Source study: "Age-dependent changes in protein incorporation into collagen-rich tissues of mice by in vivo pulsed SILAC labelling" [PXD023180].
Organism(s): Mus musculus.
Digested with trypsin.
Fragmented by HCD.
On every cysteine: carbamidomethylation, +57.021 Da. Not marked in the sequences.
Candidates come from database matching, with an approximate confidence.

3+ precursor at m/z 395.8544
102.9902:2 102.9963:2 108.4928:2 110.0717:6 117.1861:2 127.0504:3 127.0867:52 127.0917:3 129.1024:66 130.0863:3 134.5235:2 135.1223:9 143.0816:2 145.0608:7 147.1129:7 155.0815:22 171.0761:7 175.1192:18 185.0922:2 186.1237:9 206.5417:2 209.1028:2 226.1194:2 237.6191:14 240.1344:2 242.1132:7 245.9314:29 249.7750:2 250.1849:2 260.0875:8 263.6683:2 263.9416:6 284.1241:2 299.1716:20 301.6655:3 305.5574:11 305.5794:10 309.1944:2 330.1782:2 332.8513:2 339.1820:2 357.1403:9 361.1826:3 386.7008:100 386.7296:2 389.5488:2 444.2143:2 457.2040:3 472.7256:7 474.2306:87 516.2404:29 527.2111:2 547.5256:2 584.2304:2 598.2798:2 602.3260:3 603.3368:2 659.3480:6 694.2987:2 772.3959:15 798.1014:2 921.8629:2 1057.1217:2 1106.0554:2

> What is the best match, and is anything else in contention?
- GPSGDP(+15.99)GKP(+15.99)GER [0.90]

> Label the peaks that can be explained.
127.0504 [int. SG-H2O]; 127.0867 [a2]; 143.0816 [int. P(+15.99)G-CO]; 145.0608 [int. SG]; 155.0815 [b2]; 171.0761 [int. P(+15.99)G]; 175.1192 [y1]; 185.0922 [int. PS]; 186.1237 [int. GK]; 237.6191 [y4²⁺]; 242.1132 [b3]; 260.0875 [int. SGD]; 299.1716 [int. P(+15.99)GK]; 301.6655 [y5²⁺]; 330.1782 [y6²⁺]; 357.1403 [int. PSGD]; 361.1826 [y3]; 386.7008 [y7²⁺]; 444.2143 [y8²⁺]; 457.2040 [y4-NH3]; 472.7256 [y9²⁺]; 474.2306 [y4]; 516.2404 [y10²⁺]; 527.2111 [b6]; 584.2304 [b7]; 598.2798 [int. P(+15.99)GKP(+15.99)GE]; 602.3260 [y5]; 659.3480 [y6]; 772.3959 [y7]

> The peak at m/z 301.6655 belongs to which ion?
m/z 301.6655, ion y5²⁺, the last 5 residues (KPGER), charge 2+.

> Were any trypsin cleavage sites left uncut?
It has none.